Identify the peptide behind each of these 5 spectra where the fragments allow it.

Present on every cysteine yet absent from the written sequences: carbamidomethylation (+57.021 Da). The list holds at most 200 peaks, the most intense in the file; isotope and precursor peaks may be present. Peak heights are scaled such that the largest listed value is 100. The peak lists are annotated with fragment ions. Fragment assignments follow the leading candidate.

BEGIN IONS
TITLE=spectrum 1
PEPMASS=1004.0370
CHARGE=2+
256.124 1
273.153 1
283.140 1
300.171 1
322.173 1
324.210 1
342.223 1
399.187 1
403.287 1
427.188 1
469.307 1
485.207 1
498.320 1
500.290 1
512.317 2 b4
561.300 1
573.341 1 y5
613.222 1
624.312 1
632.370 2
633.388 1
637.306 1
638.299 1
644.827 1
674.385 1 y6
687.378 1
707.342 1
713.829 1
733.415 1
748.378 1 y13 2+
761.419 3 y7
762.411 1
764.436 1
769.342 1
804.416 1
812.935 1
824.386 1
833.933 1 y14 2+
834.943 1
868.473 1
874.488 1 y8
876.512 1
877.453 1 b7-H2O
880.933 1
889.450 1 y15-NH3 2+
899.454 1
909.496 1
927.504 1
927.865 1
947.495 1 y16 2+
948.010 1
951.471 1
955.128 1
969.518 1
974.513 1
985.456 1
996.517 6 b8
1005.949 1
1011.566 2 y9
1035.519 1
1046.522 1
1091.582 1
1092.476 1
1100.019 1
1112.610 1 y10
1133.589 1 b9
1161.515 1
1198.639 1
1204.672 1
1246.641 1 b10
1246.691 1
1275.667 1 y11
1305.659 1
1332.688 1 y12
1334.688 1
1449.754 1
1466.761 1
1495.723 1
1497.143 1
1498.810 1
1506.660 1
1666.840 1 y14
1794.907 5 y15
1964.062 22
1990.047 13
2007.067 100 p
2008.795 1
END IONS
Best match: IVQK(carb)YGYTHLSTGDLLR
Estimated confidence: 35%

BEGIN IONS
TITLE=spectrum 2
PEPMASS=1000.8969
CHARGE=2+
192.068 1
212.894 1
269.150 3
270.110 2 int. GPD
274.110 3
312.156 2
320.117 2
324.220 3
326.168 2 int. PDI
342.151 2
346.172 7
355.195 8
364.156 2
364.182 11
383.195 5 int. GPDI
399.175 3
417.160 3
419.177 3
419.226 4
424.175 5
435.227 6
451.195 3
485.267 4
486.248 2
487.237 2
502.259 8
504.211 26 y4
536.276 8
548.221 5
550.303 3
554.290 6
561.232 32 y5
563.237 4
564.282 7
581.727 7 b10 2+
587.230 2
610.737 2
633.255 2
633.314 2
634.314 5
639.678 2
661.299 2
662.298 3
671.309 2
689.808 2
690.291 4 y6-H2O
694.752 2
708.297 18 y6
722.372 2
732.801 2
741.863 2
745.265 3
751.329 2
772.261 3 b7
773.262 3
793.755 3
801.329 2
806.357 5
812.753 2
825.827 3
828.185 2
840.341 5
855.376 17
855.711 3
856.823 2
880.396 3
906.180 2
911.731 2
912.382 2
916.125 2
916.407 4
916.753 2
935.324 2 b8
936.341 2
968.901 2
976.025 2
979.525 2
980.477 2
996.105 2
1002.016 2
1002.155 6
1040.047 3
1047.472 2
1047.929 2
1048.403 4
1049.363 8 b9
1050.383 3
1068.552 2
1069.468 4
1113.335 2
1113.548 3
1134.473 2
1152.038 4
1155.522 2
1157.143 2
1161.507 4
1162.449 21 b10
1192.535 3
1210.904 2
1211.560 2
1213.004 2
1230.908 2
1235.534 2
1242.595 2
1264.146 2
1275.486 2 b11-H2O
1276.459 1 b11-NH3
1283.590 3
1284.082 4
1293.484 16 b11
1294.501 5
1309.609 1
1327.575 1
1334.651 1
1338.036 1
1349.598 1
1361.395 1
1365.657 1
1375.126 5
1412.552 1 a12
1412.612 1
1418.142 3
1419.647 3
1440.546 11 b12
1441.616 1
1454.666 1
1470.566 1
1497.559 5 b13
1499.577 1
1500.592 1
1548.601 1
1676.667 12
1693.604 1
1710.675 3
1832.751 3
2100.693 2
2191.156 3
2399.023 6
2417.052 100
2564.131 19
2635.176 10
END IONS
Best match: DMHGDSEYNIMFGPDIC
Estimated confidence: 90%
Calculated monoisotopic mass: 1999.7750 Da
Mass error: +2.1 ppm

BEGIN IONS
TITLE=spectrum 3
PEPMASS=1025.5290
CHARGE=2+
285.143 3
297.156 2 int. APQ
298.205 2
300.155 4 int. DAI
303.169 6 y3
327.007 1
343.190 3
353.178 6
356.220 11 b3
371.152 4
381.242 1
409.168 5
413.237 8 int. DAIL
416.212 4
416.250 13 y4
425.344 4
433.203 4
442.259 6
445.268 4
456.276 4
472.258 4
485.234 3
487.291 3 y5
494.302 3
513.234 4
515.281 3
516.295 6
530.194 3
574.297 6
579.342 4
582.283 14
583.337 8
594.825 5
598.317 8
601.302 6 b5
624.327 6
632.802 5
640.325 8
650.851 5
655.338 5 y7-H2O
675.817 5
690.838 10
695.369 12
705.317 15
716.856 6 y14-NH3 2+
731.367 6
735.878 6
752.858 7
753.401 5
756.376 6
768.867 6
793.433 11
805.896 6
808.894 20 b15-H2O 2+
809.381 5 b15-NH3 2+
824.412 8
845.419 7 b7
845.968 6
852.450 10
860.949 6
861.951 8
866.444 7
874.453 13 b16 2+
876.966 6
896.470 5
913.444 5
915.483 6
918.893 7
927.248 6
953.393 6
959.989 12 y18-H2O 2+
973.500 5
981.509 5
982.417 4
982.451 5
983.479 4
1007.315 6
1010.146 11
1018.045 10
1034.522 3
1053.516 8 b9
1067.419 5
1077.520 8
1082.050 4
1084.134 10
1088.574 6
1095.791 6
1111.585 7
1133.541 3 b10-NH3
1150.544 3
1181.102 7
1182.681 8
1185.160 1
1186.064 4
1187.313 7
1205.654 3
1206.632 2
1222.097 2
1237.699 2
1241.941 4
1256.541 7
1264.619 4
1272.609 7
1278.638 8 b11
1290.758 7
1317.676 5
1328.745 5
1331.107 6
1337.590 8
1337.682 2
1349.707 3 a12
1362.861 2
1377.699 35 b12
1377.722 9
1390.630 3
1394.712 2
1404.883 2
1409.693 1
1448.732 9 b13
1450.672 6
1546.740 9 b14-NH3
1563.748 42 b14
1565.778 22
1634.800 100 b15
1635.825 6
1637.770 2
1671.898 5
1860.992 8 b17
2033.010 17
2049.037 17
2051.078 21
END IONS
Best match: LLEMNLMHAPQVADAILGN
Estimated confidence: 99%
Calculated monoisotopic mass: 2049.0387 Da
Mass error: +2.3 ppm

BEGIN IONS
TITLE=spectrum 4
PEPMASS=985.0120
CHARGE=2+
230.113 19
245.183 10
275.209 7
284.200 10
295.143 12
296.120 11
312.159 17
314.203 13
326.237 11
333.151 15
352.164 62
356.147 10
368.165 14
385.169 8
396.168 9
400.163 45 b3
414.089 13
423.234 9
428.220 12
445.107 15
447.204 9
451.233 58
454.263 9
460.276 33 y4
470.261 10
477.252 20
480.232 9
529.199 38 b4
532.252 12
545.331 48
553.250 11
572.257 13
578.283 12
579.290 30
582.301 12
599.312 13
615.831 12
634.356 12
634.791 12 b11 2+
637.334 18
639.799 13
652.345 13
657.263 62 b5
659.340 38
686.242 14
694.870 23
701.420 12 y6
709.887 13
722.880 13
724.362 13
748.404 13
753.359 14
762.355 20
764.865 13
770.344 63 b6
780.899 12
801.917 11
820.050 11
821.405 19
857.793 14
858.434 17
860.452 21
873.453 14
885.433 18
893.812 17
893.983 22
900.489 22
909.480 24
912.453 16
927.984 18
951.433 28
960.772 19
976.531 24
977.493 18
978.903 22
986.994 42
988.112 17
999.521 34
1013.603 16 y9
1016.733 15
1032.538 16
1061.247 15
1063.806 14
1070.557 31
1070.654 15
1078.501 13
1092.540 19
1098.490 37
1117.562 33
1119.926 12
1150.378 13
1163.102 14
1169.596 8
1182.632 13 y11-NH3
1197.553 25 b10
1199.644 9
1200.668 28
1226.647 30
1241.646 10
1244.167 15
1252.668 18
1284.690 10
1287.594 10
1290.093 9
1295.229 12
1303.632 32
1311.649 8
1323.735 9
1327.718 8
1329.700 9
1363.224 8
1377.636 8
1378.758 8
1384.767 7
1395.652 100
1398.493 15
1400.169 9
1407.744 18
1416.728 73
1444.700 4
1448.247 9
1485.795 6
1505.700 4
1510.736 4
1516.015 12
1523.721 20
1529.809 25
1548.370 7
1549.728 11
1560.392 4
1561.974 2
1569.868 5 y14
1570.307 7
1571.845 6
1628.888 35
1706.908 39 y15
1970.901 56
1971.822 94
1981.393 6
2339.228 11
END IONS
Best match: DFHEQIADLQAQIAELK
Estimated confidence: 99%
Calculated monoisotopic mass: 1967.9953 Da
Mass error: +7.2 ppm

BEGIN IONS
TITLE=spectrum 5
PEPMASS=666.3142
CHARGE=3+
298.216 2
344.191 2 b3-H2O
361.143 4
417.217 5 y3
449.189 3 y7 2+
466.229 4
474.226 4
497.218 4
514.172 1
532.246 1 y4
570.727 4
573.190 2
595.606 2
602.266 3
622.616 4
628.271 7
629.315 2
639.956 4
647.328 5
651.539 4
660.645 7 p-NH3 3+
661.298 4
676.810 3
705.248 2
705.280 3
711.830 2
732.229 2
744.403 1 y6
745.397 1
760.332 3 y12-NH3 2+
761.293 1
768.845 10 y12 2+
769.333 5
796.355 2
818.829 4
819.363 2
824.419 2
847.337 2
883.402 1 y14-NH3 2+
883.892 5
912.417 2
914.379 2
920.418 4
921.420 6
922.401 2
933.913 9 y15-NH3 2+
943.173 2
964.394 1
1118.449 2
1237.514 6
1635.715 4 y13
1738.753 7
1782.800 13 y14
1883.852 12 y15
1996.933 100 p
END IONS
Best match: LTFVDFLTYDVLDQNR + a calcium ion in place of two protons (+37.947 Da) (site open)
Estimated confidence: 35%

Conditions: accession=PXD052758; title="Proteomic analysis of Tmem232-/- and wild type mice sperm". The sample material stems from Mus musculus. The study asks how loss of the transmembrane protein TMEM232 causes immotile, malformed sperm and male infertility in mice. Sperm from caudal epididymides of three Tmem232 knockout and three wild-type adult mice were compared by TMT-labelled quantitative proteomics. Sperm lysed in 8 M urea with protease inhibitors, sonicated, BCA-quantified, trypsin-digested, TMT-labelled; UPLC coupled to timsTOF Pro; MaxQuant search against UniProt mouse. Proteolysis was carried out with trypsin. Note that the instrument was timsTOF Pro. Fragment peaks have been charge-reduced to 1+ wherever their charge could be determined.